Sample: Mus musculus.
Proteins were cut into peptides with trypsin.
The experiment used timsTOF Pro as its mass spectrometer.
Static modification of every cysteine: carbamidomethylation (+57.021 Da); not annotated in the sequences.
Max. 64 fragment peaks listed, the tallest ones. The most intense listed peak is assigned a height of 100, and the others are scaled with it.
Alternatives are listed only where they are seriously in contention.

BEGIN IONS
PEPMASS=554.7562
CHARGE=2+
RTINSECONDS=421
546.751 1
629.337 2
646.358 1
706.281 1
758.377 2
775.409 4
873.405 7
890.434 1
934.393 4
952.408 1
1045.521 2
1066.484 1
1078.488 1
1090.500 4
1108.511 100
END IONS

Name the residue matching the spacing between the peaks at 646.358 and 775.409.
Observed 129.051, residue mass 129.043, matched to glutamate (E).

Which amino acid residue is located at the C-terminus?
It is arginine (R).

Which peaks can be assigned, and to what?
ion	m/z
precursor+	1108.511
y7-NH3+	873.405
b8+	934.393
y6+	775.409
y5-NH3+	629.337
y6-NH3+	758.377
y7+	890.434
y5+	646.358
b6+	706.281

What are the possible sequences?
{"SMDESRLDR": "99%"}